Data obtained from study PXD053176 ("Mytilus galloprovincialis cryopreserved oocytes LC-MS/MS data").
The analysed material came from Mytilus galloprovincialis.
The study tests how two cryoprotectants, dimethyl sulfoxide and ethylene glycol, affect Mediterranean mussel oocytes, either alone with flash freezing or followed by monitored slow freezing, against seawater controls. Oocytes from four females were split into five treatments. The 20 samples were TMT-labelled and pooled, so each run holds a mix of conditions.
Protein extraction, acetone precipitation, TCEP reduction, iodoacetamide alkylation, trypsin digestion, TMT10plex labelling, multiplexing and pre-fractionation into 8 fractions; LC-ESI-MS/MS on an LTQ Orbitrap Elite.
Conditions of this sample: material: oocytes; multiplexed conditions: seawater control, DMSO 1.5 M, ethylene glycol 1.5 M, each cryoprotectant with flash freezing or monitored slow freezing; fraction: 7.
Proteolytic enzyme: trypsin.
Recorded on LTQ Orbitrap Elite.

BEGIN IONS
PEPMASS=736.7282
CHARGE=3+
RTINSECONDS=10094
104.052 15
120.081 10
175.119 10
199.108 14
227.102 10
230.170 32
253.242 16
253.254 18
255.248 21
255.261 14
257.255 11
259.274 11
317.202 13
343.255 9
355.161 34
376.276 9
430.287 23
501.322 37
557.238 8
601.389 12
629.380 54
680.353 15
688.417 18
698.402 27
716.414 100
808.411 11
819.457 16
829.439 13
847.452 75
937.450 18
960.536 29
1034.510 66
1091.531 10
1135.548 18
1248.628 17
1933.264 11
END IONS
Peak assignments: y1 = 175.119; y6 = 680.353; y7 = 808.411; y8 = 937.450; y9 = 1034.510; y10 = 1135.548; y11 = 1248.628; b1 = 317.202; b2 = 430.287; b3 = 501.322; b4 = 629.380; b5 = 716.414; b6 = 847.452; b7 = 960.536; b5-18 = 698.402; b6-18 = 829.439; a4 = 601.389; a5 = 688.417; a6 = 819.457; internal TP = 199.108; internal PE = 227.102; internal PEQ = 355.161; internal PEQMA = 557.238; imm. M = 104.052; imm. F = 120.081; tag ion = 230.170
Candidate: [TMT6plex]-SLAQSMIITPEQMAVGFR (prob. 0.99)
Modified residues: a TMT 6/10/11-plex tag on the N-terminus
Chemical formula: C94[13C]4H163N24[15N]O28S2
Calculated mass: 2207.1645 Da
Mass error: -0.8 ppm
Cleavages seen: 13 of 17
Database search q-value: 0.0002
Source protein: Programmed cell death protein 4 (MGAL_10B022127, A0A8B6GZ77)
Position in protein: 379-396
Neutral mass: 2207.163 Da
Order not fixed by the main ion series: M13-F17